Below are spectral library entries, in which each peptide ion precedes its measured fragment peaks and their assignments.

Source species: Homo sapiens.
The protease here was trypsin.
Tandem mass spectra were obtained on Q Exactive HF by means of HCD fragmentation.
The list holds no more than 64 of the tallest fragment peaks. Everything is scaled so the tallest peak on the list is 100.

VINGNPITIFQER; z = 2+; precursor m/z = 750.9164
120.081: 14.01 (imm(F))
129.102: 13.20
130.087: 7.37
136.076: 21.89
143.119: 8.57
147.112: 14.72
159.092: 5.08
169.097: 5.40
171.113: 5.90
172.073: 7.21 (internal NG)
175.119: 16.37 (y1)
183.150: 7.42 (internal PI-CO)
185.129: 5.47
185.165: 53.91 (a2)
187.144: 6.22 (internal IT-CO)
200.140: 5.16 (internal IN-CO)
201.123: 22.19
207.113: 6.52
211.145: 8.40 (internal PI)
213.160: 20.31 (b2)
215.140: 9.98 (internal IT)
228.135: 9.75 (internal IN)
229.120: 16.35
230.120: 6.79
235.109: 5.45
243.134: 5.97
244.167: 5.66
254.152: 5.61
258.116: 4.68
260.197: 5.45
265.155: 8.98
269.090: 7.03
283.144: 6.75
285.157: 5.13 (internal ING)
286.115: 16.35 (internal NGN)
288.203: 4.77
294.182: 10.88
327.204: 5.93 (b3)
342.203: 6.24
343.205: 10.53
358.163: 14.45
384.228: 5.81 (b4)
385.181: 5.92
432.222: 7.29 (y3)
436.220: 11.67
453.246: 7.65
471.246: 8.25
481.242: 6.75 (b5-NH3)
498.269: 5.17 (b5)
502.282: 8.78 (y8²⁺)
579.289: 23.80 (y4)
606.245: 5.66
686.345: 4.85
692.374: 8.85 (y5)
776.357: 8.54
793.420: 29.42 (y6)
906.500: 5.05 (y7)
957.555: 4.95
1003.557: 100.00 (y8)
1029.583: 5.63
1117.591: 6.98 (y9)
1118.535: 5.06
1174.621: 13.65 (y10)
1288.664: 16.03 (y11)
Confidence: secure